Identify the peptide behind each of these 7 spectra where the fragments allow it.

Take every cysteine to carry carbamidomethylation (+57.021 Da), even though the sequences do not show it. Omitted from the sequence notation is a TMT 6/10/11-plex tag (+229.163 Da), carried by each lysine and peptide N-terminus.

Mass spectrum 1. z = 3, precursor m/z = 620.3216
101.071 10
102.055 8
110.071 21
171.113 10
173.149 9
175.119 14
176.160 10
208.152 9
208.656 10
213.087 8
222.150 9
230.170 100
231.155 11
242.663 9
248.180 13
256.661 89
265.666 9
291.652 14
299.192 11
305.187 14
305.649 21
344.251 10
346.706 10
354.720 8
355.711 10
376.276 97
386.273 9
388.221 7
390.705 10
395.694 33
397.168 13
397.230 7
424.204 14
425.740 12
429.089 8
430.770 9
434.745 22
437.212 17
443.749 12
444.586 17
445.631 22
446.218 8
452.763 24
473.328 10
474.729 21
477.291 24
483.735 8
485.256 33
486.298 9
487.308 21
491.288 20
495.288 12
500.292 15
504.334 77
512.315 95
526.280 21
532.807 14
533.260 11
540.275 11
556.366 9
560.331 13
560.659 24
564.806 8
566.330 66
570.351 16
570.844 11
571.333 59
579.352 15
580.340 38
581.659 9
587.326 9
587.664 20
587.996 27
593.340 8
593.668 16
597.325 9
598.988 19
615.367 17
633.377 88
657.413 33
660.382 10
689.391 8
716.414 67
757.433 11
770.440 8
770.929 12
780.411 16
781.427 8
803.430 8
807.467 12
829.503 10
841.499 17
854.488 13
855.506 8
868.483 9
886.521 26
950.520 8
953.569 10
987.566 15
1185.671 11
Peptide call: RGS(ph)PTTGLM(ox)EQK, probability 0.99
Explained peaks: 376.276: y1, 504.334: y2, 633.377: y3, 780.411: y4, 390.705: y4++, 950.520: y6, 386.273: b1, 222.150: b2++, 305.649: b3++, 483.735: b7++, 540.275: b8++, 487.308: y2-NH3, 615.367: y3-H2O, 716.414: y4-CH4SO, 829.503: y5-CH4SO, 886.521: y6-CH4SO, 987.566: y7-CH4SO, 1185.671: y9-CH4SO, 512.315: b3-H3PO4, 256.661: b3-H3PO4++, 305.187: b4-H3PO4++, 355.711: b5-H3PO4++, 395.694: b5-H2O++, 446.218: b6-H2O++, 868.483: b7-H3PO4, 434.745: b7-H3PO4++, 474.729: b7-H2O++, 491.288: b8-H3PO4++, 564.806: b9-H3PO4++, 587.664: prec-H3PO4+++, 598.988: prec-CH4SO+++, 101.071: Q immonium, 102.055: E immonium, 230.170: cleaved tag, 587.996: prec-H3PO4+++ 13C

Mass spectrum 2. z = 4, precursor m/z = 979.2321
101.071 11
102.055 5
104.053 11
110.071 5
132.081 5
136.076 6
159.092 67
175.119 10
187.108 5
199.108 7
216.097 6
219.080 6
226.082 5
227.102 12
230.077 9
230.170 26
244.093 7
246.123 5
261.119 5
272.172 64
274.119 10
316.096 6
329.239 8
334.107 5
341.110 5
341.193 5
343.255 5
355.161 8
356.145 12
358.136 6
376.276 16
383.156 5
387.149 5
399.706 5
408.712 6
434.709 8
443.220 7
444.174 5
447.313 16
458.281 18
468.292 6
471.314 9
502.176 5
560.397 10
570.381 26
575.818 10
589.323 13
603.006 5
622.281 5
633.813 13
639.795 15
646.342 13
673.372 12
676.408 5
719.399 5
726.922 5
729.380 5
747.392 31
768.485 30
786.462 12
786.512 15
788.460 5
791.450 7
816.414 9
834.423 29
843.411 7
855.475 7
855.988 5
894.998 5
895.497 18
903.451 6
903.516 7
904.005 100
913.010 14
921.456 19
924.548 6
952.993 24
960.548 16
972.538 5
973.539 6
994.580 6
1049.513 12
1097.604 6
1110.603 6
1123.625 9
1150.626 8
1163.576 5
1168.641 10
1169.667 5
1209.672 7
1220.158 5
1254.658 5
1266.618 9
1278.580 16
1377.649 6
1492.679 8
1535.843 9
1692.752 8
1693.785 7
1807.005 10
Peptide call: VEMGTSSQNDVDMSWIPQETLNQINKAS(ph)PR, probability 0.99
Explained peaks: 175.119: y1, 272.172: y2, 952.993: y14++, 329.239: b1, 458.281: b2, 589.323: b3, 646.342: b4, 747.392: b5, 834.423: b6, 921.456: b7, 1049.513: b8, 1278.580: b10, 1377.649: b11, 1492.679: b12, 341.193: y3-H3PO4, 676.408: y10-H3PO4++, 726.922: y11-H3PO4++, 791.450: y12-H3PO4++, 855.475: y13-H3PO4++, 1807.005: y14-H3PO4, 904.005: y14-H3PO4++, 960.548: y15-H3PO4++, 729.380: b5-H2O, 816.414: b6-H2O, 903.451: b7-H2O, 1692.752: b14-H2O, 719.399: a5, 216.097: int(SQ), 219.080: int(MS), 230.077: int(ND), 246.123: int(SW-CO), 274.119: int(SW), 316.096: int(DMS-H2O), 334.107: int(DMS), 355.161: int(PQE), 358.136: int(QND), 444.174: int(NDVD), 101.071: Q immonium, 102.055: E immonium, 104.053: M immonium, 159.092: W immonium, 230.170: cleaved tag

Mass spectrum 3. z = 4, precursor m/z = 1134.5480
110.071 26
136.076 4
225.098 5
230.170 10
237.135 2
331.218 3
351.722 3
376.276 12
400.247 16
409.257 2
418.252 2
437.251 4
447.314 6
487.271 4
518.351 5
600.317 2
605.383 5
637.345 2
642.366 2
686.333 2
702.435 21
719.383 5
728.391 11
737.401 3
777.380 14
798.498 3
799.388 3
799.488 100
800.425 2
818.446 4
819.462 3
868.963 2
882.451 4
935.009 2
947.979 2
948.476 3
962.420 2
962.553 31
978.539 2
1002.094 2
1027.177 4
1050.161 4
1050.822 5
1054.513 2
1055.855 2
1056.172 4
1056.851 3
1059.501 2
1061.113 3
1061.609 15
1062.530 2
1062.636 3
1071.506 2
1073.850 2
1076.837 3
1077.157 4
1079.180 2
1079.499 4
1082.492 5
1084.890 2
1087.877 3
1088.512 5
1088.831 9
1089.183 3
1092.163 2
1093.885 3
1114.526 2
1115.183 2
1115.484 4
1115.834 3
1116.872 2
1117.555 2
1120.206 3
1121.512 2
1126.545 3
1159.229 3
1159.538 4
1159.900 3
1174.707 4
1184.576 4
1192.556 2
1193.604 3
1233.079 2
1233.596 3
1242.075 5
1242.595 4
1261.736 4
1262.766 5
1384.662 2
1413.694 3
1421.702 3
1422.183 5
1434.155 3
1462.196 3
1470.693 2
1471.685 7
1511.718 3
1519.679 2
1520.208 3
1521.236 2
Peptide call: TSS(ph)NASTISGRLS(ph)PIMTEQDDLGDGDVHSLVYPPSAAK, probability 0.80 / TSSNASTIS(ph)GRLS(ph)PIMTEQDDLGDGDVHSLVYPPSAAK, probability 0.05
These differ only in where the modification sits.
Explained peaks for the first candidate: 376.276: y1, 447.314: y2, 518.351: y3, 605.383: y4, 702.435: y5, 351.722: y5++, 799.488: y6, 400.247: y6++, 962.553: y7, 1174.707: y9, 1261.736: y10, 1126.545: y29+++, 331.218: b1, 418.252: b2, 686.333: b11++, 487.271: b3-H3PO4, 637.345: b11-H3PO4++, 777.380: b13-H3PO4++, 882.451: b15-H3PO4++, 947.979: b16-H3PO4++, 1242.075: b21-H3PO4++, 1520.208: b27-H3PO4++, 225.098: int(HS), 237.135: int(VH), 437.251: int(VHSL), 110.071: H immonium, 136.076: Y immonium, 230.170: cleaved tag, 948.476: b16-H3PO4++ 13C

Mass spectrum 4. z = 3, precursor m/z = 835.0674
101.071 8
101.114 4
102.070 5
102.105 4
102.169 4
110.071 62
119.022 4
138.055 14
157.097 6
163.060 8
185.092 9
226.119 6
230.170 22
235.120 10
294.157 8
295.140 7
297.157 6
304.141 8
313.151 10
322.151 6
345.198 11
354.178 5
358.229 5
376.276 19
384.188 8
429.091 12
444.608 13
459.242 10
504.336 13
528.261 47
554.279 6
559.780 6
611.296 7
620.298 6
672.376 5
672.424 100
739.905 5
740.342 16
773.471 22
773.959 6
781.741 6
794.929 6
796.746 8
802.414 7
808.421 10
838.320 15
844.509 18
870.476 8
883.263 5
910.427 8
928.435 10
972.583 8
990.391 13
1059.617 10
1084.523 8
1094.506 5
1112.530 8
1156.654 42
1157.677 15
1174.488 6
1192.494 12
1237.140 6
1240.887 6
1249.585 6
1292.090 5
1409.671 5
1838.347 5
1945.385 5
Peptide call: DNS(ph)PDSTPSHPSQATPAQK, probability 0.99
Explained peaks: 376.276: y1, 504.336: y2, 672.424: y4, 773.471: y5, 844.509: y6, 1156.654: y9, 345.198: b1, 459.242: b2, 838.320: b5, 528.261: b3-H3PO4, 740.342: b5-H3PO4, 802.414: prec-H3PO4+++, 157.097: int(PS-CO), 185.092: int(PS), 235.120: int(HP), 295.140: int(PSQ-H2O), 297.157: int(PAQ), 304.141: int(PSH-H2O), 313.151: int(PSQ), 322.151: int(PSH), 384.188: int(PSQA), 101.071: Q immonium, 110.071: H immonium, 230.170: cleaved tag

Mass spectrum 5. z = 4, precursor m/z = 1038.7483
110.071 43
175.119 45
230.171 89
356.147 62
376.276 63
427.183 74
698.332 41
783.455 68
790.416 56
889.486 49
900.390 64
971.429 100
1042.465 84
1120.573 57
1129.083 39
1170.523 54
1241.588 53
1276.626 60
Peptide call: SEVASSVSGSSS(ph)PPAVTNHAPLPEEALAQAASDCYTVR, probability 0.70 / SEVASSVSGSS(ph)SPPAVTNHAPLPEEALAQAASDCYTVR, probability 0.10
These differ only in where the modification sits.
Explained peaks for the first candidate: 175.119: y1, 698.332: y5, 900.390: y7, 971.429: y8, 1042.465: y9, 1170.523: y10, 790.416: b6, 889.486: b7, 1120.573: b10, 1276.626: b12-H3PO4, 356.147: int(PEE), 427.183: int(PEEA), 110.071: H immonium, 230.171: cleaved tag

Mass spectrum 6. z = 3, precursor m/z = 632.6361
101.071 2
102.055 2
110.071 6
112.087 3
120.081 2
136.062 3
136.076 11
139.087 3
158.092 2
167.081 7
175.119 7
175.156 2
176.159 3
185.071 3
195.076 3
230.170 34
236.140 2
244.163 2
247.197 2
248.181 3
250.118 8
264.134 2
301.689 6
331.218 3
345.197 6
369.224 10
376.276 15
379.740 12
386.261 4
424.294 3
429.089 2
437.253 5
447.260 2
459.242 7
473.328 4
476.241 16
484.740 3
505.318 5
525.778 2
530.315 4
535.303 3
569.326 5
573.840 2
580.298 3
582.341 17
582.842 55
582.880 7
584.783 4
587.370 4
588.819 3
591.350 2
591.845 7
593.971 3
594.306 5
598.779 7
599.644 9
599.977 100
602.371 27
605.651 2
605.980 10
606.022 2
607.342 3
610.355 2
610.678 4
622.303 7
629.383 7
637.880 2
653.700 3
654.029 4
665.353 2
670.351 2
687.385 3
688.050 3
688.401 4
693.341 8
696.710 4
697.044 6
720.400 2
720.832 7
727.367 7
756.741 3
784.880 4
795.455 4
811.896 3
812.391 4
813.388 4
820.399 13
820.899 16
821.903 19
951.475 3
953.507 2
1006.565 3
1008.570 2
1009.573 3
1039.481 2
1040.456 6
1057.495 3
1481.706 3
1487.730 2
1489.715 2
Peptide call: DNYAYS(ph)DRPEK, probability 0.99
Explained peaks: 376.276: y1, 505.318: y2, 602.371: y3, 301.689: y3++, 379.740: y4++, 437.253: y5++, 345.197: b1, 459.242: b2, 622.303: b3, 693.341: b4, 588.819: y8-H3PO4++, 670.351: y9-H3PO4++, 727.367: y10-H3PO4++, 1040.456: b7-H3PO4, 598.779: b8-H3PO4++, 594.306: a3, 599.977: prec-H3PO4+++, 102.055: E immonium, 112.087: R-NH3 immonium, 136.076: Y immonium, 230.170: cleaved tag

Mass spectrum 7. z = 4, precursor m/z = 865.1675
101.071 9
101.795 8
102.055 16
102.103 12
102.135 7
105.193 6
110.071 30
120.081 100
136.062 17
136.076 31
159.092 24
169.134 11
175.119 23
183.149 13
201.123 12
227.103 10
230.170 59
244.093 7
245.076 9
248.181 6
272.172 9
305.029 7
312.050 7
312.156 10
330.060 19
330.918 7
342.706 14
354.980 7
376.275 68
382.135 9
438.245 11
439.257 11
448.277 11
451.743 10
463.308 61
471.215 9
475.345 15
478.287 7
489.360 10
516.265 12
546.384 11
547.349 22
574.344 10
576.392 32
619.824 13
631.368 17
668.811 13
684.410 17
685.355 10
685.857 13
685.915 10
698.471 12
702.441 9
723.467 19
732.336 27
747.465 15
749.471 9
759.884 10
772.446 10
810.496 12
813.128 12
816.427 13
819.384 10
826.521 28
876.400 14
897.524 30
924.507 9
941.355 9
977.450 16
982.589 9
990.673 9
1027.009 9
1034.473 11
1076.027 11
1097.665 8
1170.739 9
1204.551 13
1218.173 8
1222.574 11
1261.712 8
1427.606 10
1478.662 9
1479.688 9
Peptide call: GNDTDSGTGS(ph)TVENSSSDLNLSISSFLSK, probability 0.30 / GNDTDSGTGSTVENS(ph)SSDLNLSISSFLSK, probability 0.15 / GNDTDSGTGSTVENSS(ph)SDLNLSISSFLSK, probability 0.15 / GNDTDSGTGSTVENSSS(ph)DLNLSISSFLSK, probability 0.15
These differ only in where the modification sits.
Explained peaks for the first candidate: 376.275: y1, 463.308: y2, 576.392: y3, 723.467: y4, 810.496: y5, 897.524: y6, 1097.665: y8, 516.265: b3, 732.336: b5, 819.384: b6, 876.400: b7, 977.450: b8, 1034.473: b9, 1204.551: b11-H3PO4, 102.055: E immonium, 120.081: F immonium, 230.170: cleaved tag

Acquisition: Biological source: Rattus norvegicus. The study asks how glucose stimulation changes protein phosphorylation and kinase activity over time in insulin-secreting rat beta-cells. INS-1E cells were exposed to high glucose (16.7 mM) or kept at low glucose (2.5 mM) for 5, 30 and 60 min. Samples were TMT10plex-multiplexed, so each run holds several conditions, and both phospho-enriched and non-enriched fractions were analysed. Digestion: trypsin. Spectra from LTQ Orbitrap Elite.